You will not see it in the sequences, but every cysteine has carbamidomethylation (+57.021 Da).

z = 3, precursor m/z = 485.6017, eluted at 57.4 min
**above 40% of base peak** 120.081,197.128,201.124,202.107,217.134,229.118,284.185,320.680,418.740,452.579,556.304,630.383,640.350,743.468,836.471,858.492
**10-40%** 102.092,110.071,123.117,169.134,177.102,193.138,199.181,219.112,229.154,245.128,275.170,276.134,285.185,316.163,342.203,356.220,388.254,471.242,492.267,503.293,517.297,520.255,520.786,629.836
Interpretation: VPFAGFPVHQLSR (99%)
Modified residues: none
Elemental formula: C69H103N19O16
Precursor error: +0.2 ppm
Share of listed intensity explained: 55%
Source protein: DNA mismatch repair protein MSH1, mitochondrial (MSH1, P25846)
Precursor neutral mass: 1453.783 Da
Assignments:
110.071	imm(H)
120.081	imm(F)
169.134	a2
197.128	b2
201.124	int. LS
217.134	int. PF-CO
219.112	int. FA
245.128	int. PF
276.134	int. FAG
316.163	int. PFA
320.680	y5++
418.740	y7++
452.579	y12+++
503.293	y4
520.255	int. PFAGF
520.786	y9++
556.304	y10++
629.836	y11++
640.350	y5
836.471	y7

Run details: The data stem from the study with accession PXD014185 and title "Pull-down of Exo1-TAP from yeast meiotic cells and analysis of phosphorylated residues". Sample: Saccharomyces cerevisiae. Study of how the Cdc5 kinase phosphorylates the nuclease Exo1 during meiotic recombination in budding yeast. TAP-tagged Exo1 was pulled down from synchronous ndt80-deleted meiotic cells after induction of CDC5, and the gel band was analysed to map phosphorylated residues. The sample: strain: VBD2070; material: meiotic cells; genotype: ndt80 deletion, Exo1-TAP, inducible CDC5; treatment: CDC5 induction; time: 8 h 15 min in meiosis (1 h 15 min after CDC5 induction); medium: sporulation medium; extract: Exo1-TAP pull-down, excised gel band. The proteins were cleaved with trypsin. Which instrument and fragmentation? Q Exactive HF-X and HCD.